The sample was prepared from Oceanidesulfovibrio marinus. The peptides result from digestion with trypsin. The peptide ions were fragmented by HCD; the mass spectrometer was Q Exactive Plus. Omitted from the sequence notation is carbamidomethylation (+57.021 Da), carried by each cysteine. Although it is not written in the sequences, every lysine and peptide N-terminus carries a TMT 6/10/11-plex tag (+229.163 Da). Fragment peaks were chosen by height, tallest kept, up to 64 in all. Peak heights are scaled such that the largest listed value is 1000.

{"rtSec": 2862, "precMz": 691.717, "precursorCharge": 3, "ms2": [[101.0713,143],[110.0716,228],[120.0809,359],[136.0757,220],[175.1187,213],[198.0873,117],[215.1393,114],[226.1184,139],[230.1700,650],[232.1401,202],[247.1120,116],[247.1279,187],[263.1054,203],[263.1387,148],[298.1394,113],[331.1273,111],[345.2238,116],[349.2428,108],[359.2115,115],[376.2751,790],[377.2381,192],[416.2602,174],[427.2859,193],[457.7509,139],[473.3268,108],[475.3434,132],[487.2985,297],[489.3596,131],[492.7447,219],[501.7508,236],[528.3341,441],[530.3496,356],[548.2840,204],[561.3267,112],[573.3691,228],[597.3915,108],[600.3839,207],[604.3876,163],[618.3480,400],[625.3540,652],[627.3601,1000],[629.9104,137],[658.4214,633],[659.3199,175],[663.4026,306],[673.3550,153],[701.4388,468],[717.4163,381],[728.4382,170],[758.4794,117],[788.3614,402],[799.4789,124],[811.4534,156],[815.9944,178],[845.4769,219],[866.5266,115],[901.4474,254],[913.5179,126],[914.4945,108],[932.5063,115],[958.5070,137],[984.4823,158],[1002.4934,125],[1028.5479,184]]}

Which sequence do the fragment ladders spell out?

Precursor m/z = 691.717, charge = 3+, neutral mass = 2072.129 Da.

y series, reading in from the C-terminus, initial value water plus a proton (19.018):
y1 175.1187: +156.1009 = R
y2 232.1401: +57.0214 = G
y3 345.2238: +113.0837 = L/I
y4 416.2602: +71.0364 = A
y5 487.2985: +71.0383 = A
y6 600.3839: +113.0854 = L/I
y7 728.4382: +128.0543 = Q
y8 799.4789: +71.0407 = A
y9 913.5179: +114.0390 = N
y10 1028.5479: +115.0300 = D
The gap from the last y ion to the whole peptide (MH+) is 1044.59, which corresponds to residues not identified by this step

b series, N-terminal residue first, counted from a proton (1.007):
b ion 561.3267: +560.3194 = residues not identified by this step
b ion 618.3480: +57.0213 = G
b ion 717.4163: +99.0683 = V
b ion 845.4769: +128.0606 = Q
b ion 932.5063: +87.0294 = S

Joining the ladders at b 932.5063 and y 1028.5479: 113.09 = L/I

So far the sequence reads [560.3194 Da]GVQSLDNAQLAALGR, with masses in place of the unread parts. Any L could be I.

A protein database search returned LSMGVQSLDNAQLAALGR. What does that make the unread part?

Gap 560.3194 -> (+229.16)-LSM (560.320)
The peptide's calculated mass is 2072.125 Da.

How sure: high
Fragment matches: 101.0713 is Q immonium, 175.1187 is y1, 230.1700 is intact tag, 232.1401 is y2, 345.2238 is y3, 416.2602 is y4, 487.2985 is y5, 561.3267 is b3, 600.3839 is y6, 618.3480 is b4, 717.4163 is b5, 728.4382 is y7, 799.4789 is y8, 845.4769 is b6, 913.5179 is y9, 914.4945 is b7-H2O, 932.5063 is b7, 1028.5479 is y10